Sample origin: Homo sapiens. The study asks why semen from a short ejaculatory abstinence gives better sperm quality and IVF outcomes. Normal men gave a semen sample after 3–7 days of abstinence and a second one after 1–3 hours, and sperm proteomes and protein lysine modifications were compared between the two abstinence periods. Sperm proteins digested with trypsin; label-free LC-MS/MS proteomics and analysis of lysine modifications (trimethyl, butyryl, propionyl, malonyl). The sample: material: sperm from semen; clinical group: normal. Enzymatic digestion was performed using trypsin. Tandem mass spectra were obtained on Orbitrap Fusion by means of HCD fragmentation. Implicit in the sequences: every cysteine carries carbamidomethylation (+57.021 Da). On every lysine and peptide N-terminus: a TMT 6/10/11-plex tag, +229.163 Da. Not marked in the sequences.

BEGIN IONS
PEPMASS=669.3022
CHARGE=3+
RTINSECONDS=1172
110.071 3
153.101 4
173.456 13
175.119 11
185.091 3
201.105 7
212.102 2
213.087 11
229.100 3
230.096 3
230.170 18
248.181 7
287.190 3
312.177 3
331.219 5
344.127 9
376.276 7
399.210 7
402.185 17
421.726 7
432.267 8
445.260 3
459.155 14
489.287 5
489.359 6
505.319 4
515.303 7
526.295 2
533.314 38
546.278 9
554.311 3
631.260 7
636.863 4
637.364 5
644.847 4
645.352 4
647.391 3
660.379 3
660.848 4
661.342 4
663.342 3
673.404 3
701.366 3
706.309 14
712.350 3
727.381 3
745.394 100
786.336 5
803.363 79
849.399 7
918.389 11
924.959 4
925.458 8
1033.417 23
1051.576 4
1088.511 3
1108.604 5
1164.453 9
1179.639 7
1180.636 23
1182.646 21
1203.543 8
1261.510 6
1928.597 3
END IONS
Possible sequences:
1. TTTPDPMDDPCFSHR (99%)
Modifications: only the fixed ones
Theoretical neutral mass: 2004.8873 Da
Bonds covered: 13 of 14
Protein match: Hydrocephalus-inducing protein homolog (HYDIN, Q4G0P3)
Location: 1570-1584
Species: Homo sapiens
Precursor neutral mass: 2004.885 Da
Order not fixed by the main ion series: P4-D5
Fragment ions: 110.071: H immonium; 175.119: y1; 185.091: int. PD-CO; 201.105: int. PM-CO; 213.087: int. PD; 229.100: int. PM; 230.170: cleaved tag; 312.177: y2; 331.219: b1; 344.127: int. DPM; 399.210: y3; 402.185: y6²⁺; 432.267: b2; 459.155: int. DPMD; 505.319: a3; 515.303: b3-H2O; 533.314: b3; 546.278: y4; 631.260: y10²⁺; 706.309: y5; 727.381: b5-H2O; 745.394: b5; 786.336: y6-NH3; 803.363: y6; 918.389: y7; 1033.417: y8; 1088.511: b8; 1164.453: y9; 1203.543: b9; 1261.510: y10